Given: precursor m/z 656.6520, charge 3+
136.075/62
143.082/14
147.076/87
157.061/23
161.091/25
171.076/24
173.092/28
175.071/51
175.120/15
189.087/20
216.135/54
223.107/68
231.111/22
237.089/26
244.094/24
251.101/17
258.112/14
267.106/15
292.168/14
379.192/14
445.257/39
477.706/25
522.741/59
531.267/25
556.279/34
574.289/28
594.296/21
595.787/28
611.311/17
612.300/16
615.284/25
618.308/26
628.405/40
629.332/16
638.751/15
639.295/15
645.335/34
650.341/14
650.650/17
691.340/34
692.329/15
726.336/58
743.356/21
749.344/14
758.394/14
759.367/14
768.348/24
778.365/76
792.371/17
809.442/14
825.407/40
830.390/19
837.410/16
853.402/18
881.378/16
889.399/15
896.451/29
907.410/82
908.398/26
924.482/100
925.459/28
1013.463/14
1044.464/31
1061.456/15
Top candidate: DLRPEDVVHESGSLGDRS (90%)
Modified residues: none
Elemental formula: C80H130N26O32
Monoisotopic mass: 1966.9344 Da
Mass error: -0.1 ppm
Backbone bonds with an ion: 9 of 17
Species: Homo sapiens
Measured neutral mass: 1966.934 Da
Peak labels:
136.075/62 <n/a>
143.082/14 <n/a>
147.076/87 <n/a>
157.061/23 <n/a>
161.091/25 <n/a>
171.076/24 <n/a>
173.092/28 <n/a>
175.071/51 <n/a>
175.120/15 <n/a>
189.087/20 <n/a>
216.135/54 <n/a>
223.107/68 <n/a>
231.111/22 <n/a>
237.089/26 <n/a>
244.094/24 <n/a>
251.101/17 <n/a>
258.112/14 <n/a>
267.106/15 <n/a>
292.168/14 <n/a>
379.192/14 <n/a>
445.257/39 <n/a>
477.706/25 <n/a>
522.741/59 <y10 2+>
531.267/25 <b9 2+>
556.279/34 <n/a>
574.289/28 <n/a>
594.296/21 <b5-NH3>
595.787/28 <b10 2+>
611.311/17 <b5>
612.300/16 <n/a>
615.284/25 <n/a>
618.308/26 <y17 3+>
628.405/40 <n/a>
629.332/16 <n/a>
638.751/15 <n/a>
639.295/15 <n/a>
645.335/34 <n/a>
650.341/14 <n/a>
650.650/17 <precursor-H2O 3+>
691.340/34 <y7>
692.329/15 <n/a>
726.336/58 <b6>
743.356/21 <n/a>
749.344/14 <n/a>
758.394/14 <n/a>
759.367/14 <b14-NH3 2+>
768.348/24 <n/a>
778.365/76 <y8>
792.371/17 <y15 2+>
809.442/14 <n/a>
825.407/40 <b7>
830.390/19 <n/a>
837.410/16 <n/a>
853.402/18 <n/a>
881.378/16 <n/a>
889.399/15 <y9-H2O>
896.451/29 <n/a>
907.410/82 <y9>
908.398/26 <n/a>
924.482/100 <b8>
925.459/28 <n/a>
1013.463/14 <n/a>
1044.464/31 <y10>
1061.456/15 <n/a>

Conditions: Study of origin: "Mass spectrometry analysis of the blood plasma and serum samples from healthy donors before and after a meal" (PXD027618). Sampled organism(s): Homo sapiens. Sample details: material: blood serum; clinical group: healthy; extract: endogenous peptides (below 10 kDa ultrafiltrate, C18 desalted). Enzyme: none (no digestion step). Instrument: Q Exactive HF.